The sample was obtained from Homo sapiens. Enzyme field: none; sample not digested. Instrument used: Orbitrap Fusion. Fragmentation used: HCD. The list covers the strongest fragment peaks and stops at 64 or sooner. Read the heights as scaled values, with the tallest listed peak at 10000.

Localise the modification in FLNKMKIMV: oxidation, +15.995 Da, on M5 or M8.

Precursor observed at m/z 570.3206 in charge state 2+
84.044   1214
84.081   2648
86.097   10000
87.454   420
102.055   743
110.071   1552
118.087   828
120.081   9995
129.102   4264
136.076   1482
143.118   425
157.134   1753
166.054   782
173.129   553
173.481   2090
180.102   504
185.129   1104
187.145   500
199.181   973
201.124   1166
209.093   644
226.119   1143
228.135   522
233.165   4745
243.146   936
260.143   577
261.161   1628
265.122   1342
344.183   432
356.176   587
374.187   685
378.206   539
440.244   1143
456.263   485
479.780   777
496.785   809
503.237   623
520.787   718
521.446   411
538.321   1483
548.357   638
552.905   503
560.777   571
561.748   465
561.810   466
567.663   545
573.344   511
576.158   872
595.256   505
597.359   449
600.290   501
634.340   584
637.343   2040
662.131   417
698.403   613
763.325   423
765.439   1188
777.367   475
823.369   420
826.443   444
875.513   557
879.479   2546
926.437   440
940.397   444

Position of the modification: M8. Written out: FLNKMKIM(+15.99)V. Ion evidence (y2 at 265.122, b5 at 634.340 and b7 at 875.513) fits M8, not M5.

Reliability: 0.99
Ion assignments: 86.097 immonium L/I, 120.081 immonium F, 233.165 a2, 84.081 immonium K-NH3, 879.479 y7, 637.343 y5, 261.161 b2, 538.321 parent-CH4SO++, 265.122 y2, 765.439 y6, 201.124 y2-CH4SO, 440.244 y7++, 243.146 NK internal, 118.087 y1, 496.785 y8++, 374.187 NKM internal, 634.340 b5, 260.143 KM internal, 875.513 b7, 378.206 y3, 228.135 LN internal, 573.344 y5-CH4SO, 561.810 parent-NH3++